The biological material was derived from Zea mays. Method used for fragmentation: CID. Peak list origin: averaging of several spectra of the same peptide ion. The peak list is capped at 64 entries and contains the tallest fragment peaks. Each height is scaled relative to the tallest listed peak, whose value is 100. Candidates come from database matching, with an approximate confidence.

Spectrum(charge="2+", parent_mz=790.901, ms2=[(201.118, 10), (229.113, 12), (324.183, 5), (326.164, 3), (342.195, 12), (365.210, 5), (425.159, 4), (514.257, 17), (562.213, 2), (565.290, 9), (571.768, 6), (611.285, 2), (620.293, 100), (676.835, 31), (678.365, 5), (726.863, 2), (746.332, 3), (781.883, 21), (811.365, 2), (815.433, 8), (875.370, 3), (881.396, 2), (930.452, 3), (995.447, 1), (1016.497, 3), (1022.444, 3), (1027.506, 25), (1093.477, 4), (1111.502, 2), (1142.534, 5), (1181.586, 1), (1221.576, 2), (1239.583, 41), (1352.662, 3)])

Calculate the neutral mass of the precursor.
1579.787 Da, which is the difference m/z − 1.00728 multiplied by 2.

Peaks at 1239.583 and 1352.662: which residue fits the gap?
The gap equals 113.079 and corresponds to leucine or isoleucine (L/I), which has a residue mass of 113.084.

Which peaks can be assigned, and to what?
  201.12 a2+
  229.11 b2+
  324.18 b3-H2O+
  326.16 int. IPD
  342.20 b3+
  365.21 y3+
  425.16 int. PDPD
  514.26 y9++
  562.21 int. PDPDH
  565.29 y5+
  571.77 y10++
  611.29 y11-H2O++
  620.29 y11++
  676.84 y12++
  678.37 y6+
  781.88 p-H2O++
  815.43 y7+
  930.45 y8+
  1016.50 b9+
  1027.51 y9+
  1142.53 y10+
  1221.58 y11-H2O+
  1239.58 y11+
  1352.66 y12+

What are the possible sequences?
EVIPDPDHIAEFAK
P(correct): 0.99

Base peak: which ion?
mz=620.293; ion=y11++; description=the last 11 residues (PDPDHIAEFAK), charge 2+

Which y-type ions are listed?
y3, y5, y6, y7, y8, y9, y10, y11 and y12.